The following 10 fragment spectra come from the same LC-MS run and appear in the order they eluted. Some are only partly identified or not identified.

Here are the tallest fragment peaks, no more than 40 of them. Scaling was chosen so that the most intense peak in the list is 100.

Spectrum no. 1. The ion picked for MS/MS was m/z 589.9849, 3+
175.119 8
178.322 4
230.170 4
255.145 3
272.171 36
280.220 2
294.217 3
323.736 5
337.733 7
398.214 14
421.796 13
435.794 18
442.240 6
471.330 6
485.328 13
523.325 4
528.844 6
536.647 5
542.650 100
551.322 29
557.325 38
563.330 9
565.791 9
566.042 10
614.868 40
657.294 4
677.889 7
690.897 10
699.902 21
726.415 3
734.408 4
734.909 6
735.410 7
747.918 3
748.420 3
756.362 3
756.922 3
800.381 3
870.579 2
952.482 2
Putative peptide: [+229.1629]-K[+229.1629]SPVVSGDTS[+79.9663]PR
Chance of being right: 0.98
Lower-ranked matches: none
Interpreted peaks: 175.12 = y1, 272.17 = y2, 294.22 = b1^2, 337.73 = b2^2, 870.58 = b4, 435.79 = b4^2, 485.33 = b5^2, 528.84 = b6^2, 614.87 = b8^2, 255.15 = y2-NH3, 442.24 = y4-H3PO4, 800.38 = y8-H3PO4, 699.90 = b10-H3PO4^2, 557.33 = prec-H3PO4^3, 230.17 = whole tag

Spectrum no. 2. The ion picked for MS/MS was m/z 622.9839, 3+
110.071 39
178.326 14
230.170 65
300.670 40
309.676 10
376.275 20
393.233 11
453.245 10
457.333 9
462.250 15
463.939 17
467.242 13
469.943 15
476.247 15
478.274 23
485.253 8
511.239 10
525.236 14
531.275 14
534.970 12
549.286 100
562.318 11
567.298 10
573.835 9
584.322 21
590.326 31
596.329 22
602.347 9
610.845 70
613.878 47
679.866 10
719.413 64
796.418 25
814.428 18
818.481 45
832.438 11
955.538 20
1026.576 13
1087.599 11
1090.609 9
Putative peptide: [+229.1629]-YSS[+79.9663]PPAHVK[+229.1629]VED
Chance of being right: 0.55
Lower-ranked matches: [+229.1629]-YS[+79.9663]SPPAHVK[+229.1629]VED (confidence 0.45)
The fragments leave the site open.
Interpreted peaks, assuming the first: 719.41 = y4, 818.48 = y5, 955.54 = y6, 478.27 = y6^2, 1026.58 = y7, 562.32 = y8^2, 610.85 = y9^2, 393.23 = b1, 525.24 = b7^2, 462.25 = b2-H2O, 549.29 = b3-H3PO4, 814.43 = b6-H3PO4, 476.25 = b7-H3PO4^2, 590.33 = prec-H3PO4^3, 457.33 = int VK[+229.1629], 110.07 = immonium H, 230.17 = whole tag

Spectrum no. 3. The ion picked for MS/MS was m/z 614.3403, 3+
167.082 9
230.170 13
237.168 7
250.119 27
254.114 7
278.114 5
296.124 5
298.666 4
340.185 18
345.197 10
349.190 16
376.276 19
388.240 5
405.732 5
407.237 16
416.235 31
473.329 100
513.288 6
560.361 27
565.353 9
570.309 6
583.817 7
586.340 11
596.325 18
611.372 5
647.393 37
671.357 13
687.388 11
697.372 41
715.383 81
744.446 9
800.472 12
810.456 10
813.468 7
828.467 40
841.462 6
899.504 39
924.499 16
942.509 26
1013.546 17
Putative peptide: [+229.1629]-DAPTTLAES[-18.0106]PSSPK[+229.1629]
Chance of being right: 0.90
Lower-ranked matches: none
Interpreted peaks: 376.28 = y1, 473.33 = y2, 237.17 = y2^2, 560.36 = y3, 647.39 = y4, 744.45 = y5, 813.47 = y6, 407.24 = y6^2, 942.51 = y7, 1013.55 = y8, 345.20 = b1, 416.24 = b2, 513.29 = b3, 715.38 = b5, 828.47 = b6, 899.50 = b7, 924.50 = y7-H2O, 596.33 = b4-H2O, 697.37 = b5-H2O, 810.46 = b6-H2O, 388.24 = a2, 687.39 = a5, 800.47 = a6, 167.08 = int S[-18.0106]P, 254.11 = int S[-18.0106]PS, 278.11 = int ES[-18.0106]P-H2O, 296.12 = int ES[-18.0106]P, 230.17 = whole tag

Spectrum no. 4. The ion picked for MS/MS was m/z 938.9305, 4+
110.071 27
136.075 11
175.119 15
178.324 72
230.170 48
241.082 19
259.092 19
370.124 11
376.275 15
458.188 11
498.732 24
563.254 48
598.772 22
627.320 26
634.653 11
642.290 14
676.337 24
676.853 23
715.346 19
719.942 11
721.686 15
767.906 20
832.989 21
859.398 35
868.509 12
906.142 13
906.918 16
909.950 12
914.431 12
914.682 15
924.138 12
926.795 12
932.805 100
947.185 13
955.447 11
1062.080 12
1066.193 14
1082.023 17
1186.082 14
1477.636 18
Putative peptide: [+229.1629]-GSPEDGSHEASPLEGK[+229.1629]AS[+79.9663]PPTESDLQSQAC[+45.9877]R via the M+1 peak
Chance of being right: 0.75
Lower-ranked matches: [+229.1629]-GSPEDGSHEASPLEGK[+229.1629]ASPPTESDLQS[+79.9663]QAC[+45.9877]R via the M+1 peak (confidence 0.10)
The fragments leave the site open.
Interpreted peaks, assuming the first: 175.12 = y1, 1477.64 = y13, 715.35 = b5, 859.40 = b7, 498.73 = b8^2, 563.25 = b9^2, 598.77 = b10^2, 642.29 = b11^2, 110.07 = immonium H, 230.17 = whole tag

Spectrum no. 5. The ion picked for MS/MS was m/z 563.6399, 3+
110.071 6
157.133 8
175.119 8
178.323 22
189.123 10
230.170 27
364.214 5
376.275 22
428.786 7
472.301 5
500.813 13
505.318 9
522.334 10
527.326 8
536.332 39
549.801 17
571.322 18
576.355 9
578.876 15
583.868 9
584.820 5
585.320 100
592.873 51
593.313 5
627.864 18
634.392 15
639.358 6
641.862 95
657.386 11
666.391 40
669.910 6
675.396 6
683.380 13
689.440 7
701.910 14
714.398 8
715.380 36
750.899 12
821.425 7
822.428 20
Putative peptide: [+229.1629]-K[+229.1629]IS[+79.9663]SSGALM[+15.9949]ALG
Chance of being right: 0.50
Lower-ranked matches: [+229.1629]-K[+229.1629]ISS[+79.9663]SGALM[+15.9949]ALG (confidence 0.45)
The fragments leave the site open.
Interpreted peaks, assuming the first: 189.12 = y2, 549.80 = b6^2, 585.32 = b7^2, 641.86 = b8^2, 715.38 = b9^2, 750.90 = b10^2, 428.79 = b4-H3PO4^2, 472.30 = b5-H3PO4^2, 500.81 = b6-H3PO4^2, 536.33 = b7-H3PO4^2, 592.87 = b8-H3PO4^2, 666.39 = b9-H3PO4^2, 701.91 = b10-H3PO4^2, 230.17 = whole tag

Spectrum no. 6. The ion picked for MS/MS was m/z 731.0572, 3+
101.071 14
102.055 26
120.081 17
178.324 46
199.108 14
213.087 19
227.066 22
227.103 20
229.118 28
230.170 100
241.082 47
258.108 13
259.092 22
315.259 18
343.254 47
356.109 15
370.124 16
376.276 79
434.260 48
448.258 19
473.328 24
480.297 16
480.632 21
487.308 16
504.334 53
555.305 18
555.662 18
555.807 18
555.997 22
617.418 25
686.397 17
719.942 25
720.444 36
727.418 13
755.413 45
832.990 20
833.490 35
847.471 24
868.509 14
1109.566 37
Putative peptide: [+229.1629]-IPEGEK[+100.0160]VDFDDIQK[+229.1629]
Chance of being right: 0.90
Lower-ranked matches: none
Interpreted peaks: 376.28 = y1, 504.33 = y2, 617.42 = y3, 847.47 = y5, 1109.57 = y7, 343.25 = b1, 755.41 = b5, 487.31 = y2-NH3, 315.26 = a1, 727.42 = a5, 101.07 = immonium Q, 102.06 = immonium E, 120.08 = immonium F, 230.17 = whole tag

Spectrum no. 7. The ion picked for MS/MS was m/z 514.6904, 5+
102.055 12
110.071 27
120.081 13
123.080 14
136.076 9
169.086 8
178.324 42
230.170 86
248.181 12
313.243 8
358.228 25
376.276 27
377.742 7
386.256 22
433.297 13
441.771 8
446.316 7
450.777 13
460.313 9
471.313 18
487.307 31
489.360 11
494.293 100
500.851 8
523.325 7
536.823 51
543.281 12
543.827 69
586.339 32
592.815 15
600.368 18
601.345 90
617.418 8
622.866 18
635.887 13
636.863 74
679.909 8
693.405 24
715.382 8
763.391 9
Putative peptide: [+229.1629]-QLDEK[+229.1629]EALVSQ[+0.9840]LS[+79.9663]RGK[+229.1629]
Chance of being right: 0.90
Lower-ranked matches: none
Interpreted peaks: 376.28 = y1, 433.30 = y2, 543.28 = y7^2, 592.82 = y8^2, 358.23 = b1, 471.31 = b2, 586.34 = b3, 715.38 = b4, 536.82 = b5^2, 601.35 = b6^2, 636.86 = b7^2, 693.41 = b8^2, 386.26 = y5-H3PO4^2, 450.78 = y6-H3PO4^2, 494.29 = y7-H3PO4^2, 543.83 = y8-H3PO4^2, 600.37 = y9-H3PO4^2, 635.89 = y10-H3PO4^2, 487.31 = int EK[+229.1629], 102.06 = immonium E, 230.17 = whole tag

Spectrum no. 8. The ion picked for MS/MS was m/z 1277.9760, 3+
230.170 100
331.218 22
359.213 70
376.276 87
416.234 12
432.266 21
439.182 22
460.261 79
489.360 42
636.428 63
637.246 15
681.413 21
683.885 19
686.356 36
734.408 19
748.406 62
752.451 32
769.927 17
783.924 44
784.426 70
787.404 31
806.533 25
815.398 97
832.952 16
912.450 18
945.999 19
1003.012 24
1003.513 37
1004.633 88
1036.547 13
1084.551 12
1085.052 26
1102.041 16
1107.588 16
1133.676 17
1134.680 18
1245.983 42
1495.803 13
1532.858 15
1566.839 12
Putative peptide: [+229.1629]-Q[+0.9840]T[+79.9663]PEEPPK[+229.1629]EAPPEDQSPTAEEPTGIFLK[+229.1629] via the M+1 peak
Chance of being right: 0.70
Lower-ranked matches: [+229.1629]-QTPEEPPK[+229.1629]EAPPEDQS[+79.9663]PTAEEPTGIFLK[+229.1629] via the M+2 peak (confidence 0.05); [+229.1629]-QT[+79.9663]PEEPPK[+229.1629]EAPPEDQSPTAEEPTGIFLK[+229.1629] via the M+2 peak (confidence 0.05)
Interpreted peaks, assuming the first: 376.28 = y1, 489.36 = y2, 636.43 = y3, 806.53 = y5, 1004.63 = y7, 1133.68 = y8, 359.21 = b1, 1084.55 = y18-NH3^2, 815.40 = b10-NH3^2, 912.45 = b12-NH3^2, 331.22 = a1, 439.18 = int PPED, 681.41 = int EPPK[+229.1629], 752.45 = int PPK[+229.1629]EA, 230.17 = whole tag, 1085.05 = y18-NH3^2 13C, 1134.68 = y8 13C

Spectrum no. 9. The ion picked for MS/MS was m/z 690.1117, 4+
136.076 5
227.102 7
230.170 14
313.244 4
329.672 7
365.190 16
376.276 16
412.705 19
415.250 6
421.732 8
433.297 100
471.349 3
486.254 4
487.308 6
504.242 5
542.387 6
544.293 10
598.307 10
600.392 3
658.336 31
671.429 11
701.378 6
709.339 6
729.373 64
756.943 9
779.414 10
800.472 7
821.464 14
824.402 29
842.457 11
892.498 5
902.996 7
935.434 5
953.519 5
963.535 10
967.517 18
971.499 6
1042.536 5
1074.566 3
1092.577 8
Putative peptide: [+229.1629]-NAENAIEAFK[+229.1629]EYEPEMGK[+229.1629]
Chance of being right: 0.75
Lower-ranked matches: none
Interpreted peaks: 376.28 = y1, 433.30 = y2, 415.25 = b2, 544.29 = b3, 658.34 = b4, 729.37 = b5, 842.46 = b6, 971.50 = b7, 1042.54 = b8, 701.38 = a5, 227.10 = int EP, 487.31 = int K[+229.1629]E, 779.41 = int K[+229.1629]EYE, 136.08 = immonium Y, 230.17 = whole tag

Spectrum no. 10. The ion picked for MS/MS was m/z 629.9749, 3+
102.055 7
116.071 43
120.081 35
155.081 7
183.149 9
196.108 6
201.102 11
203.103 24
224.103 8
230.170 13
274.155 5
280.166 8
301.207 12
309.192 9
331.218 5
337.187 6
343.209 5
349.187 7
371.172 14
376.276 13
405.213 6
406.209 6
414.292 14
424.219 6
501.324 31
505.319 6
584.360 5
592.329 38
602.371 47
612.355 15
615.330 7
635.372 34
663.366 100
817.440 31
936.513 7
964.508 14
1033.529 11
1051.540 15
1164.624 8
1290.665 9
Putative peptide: [+229.1629]-TFGGAPGFSLGS[+79.9663]PLSSP
Chance of being right: 0.85
Lower-ranked matches: [+229.1629]-TFGGAPGFSLGSPLS[+79.9663]SP (confidence 0.10)
The fragments leave the site open.
Interpreted peaks, assuming the first: 116.07 = y1, 203.10 = y2, 331.22 = b1, 592.33 = b4, 663.37 = b5, 817.44 = b7, 964.51 = b8, 1051.54 = b9, 1164.62 = b10, 1033.53 = b9-H2O, 1290.67 = b12-H3PO4, 635.37 = a5, 936.51 = a8, 155.08 = int PG, 405.21 = int GFSL, 120.08 = immonium F, 230.17 = whole tag

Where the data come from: The sample was sourced from Mus musculus. The sample: strain: C57BL/6J; material: quadriceps muscle; extract: TiO2 phosphopeptide enrichment (acetyl-lysine flow-through); sex: male; mixed groups: young, aged, aged + Corylin, pooled reference. For digestion, trypsin was used. Tandem mass spectra were obtained on Orbitrap Fusion Lumos.